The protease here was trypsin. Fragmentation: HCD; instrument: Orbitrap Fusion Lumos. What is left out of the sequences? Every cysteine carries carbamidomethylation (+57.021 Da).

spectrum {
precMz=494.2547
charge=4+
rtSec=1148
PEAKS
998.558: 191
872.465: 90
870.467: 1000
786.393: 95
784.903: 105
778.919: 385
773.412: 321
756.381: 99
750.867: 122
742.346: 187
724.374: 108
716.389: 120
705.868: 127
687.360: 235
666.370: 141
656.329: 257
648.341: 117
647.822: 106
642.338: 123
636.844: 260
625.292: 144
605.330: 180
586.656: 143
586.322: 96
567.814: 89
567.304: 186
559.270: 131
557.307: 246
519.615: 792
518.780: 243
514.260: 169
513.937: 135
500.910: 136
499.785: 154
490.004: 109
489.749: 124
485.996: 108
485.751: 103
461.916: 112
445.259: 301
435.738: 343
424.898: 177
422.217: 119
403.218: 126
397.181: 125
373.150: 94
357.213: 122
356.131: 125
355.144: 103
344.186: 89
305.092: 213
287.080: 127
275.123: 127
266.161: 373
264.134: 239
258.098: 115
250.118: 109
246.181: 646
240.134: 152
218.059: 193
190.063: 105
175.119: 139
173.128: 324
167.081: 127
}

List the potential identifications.
CGSLGNIHHKPGGGQVEVK (confidence 0.99)

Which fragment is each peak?
y2 +VK 246.181, y7 716.389, y8 +G 773.412, y9 +P 870.467, y9²⁺ 435.738, y10 +K 998.558, y10²⁺ 499.785, y12²⁺ +HH 636.844, y12³⁺ 424.898, y15²⁺ +GNI 778.919, y15³⁺ 519.615, y16³⁺ +L 557.307, y17³⁺ +S 586.322, y18³⁺ +G 605.330, b2 +CG 218.059, b3 +S 305.092, b15²⁺ 750.867, b15³⁺ 500.910, y3-H2O 357.213, y6-NH3 642.338, y8-NH3 756.381, b3-H2O 287.080, b15-NH3²⁺ 742.346, a2 190.063, parent-H2O⁴⁺ 489.749, parent-NH3⁴⁺ 490.004, internal-HK 266.161, internal-HH 275.123, internal-PGGGQ 397.181, internal-HHK 403.218, internal-GNIH 422.217, y17³⁺ iso1 586.656

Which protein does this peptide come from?
Microtubule-associated protein tau (Mapt, P10637), residues 614 to 632.

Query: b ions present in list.
b2, b3 and b15.

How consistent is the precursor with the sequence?
m/z calculated: 494.2548. Resulting error: -0.2 ppm.